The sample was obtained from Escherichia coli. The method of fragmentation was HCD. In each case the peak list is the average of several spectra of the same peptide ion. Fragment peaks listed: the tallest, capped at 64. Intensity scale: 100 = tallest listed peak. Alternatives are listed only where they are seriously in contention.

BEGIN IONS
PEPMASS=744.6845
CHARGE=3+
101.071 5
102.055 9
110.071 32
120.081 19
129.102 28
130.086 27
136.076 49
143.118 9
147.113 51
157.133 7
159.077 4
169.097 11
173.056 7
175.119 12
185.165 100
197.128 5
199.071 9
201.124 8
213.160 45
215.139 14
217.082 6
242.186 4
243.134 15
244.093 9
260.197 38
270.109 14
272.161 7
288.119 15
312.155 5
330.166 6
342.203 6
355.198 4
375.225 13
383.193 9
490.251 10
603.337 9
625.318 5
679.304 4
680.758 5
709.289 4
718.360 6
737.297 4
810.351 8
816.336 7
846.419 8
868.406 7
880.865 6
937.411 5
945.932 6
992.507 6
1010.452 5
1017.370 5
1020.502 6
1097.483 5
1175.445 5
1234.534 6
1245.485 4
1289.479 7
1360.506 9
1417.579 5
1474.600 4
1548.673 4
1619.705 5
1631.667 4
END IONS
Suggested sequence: VLESAIANAEHNDGADIDDLK with a sodium ion in place of a proton (+21.982 Da) (unlocalised) - firm
Labelled peaks: 147.113 -> y1, 260.197 -> y2, 375.225 -> y3, 490.251 -> y4, 603.337 -> y5, 718.360 -> y6, 846.419 -> y8, 1097.483 -> y10, 1234.534 -> y11, 1548.673 -> y14, 1619.705 -> y15, 810.351 -> y15++, 945.932 -> y18++, 1010.452 -> y19++, 213.160 -> b2, 342.203 -> b3, 625.318 -> b12++, 129.102 -> y1-H2O, 130.086 -> y1-NH3, 242.186 -> y2-H2O, 1417.579 -> y13-NH3, 709.289 -> y13-NH3++, 937.411 -> y18-NH3++, 185.165 -> a2, 159.077 -> int SA, 199.071 -> int ES-H2O, 215.139 -> int LE-CO, 217.082 -> int ES, 243.134 -> int LE, 244.093 -> int GAD, 270.109 -> int ESA-H2O, 272.161 -> int SAI, 288.119 -> int ESA, 312.155 -> int LES-H2O, 330.166 -> int LES, 102.055 -> E immonium, 110.071 -> H immonium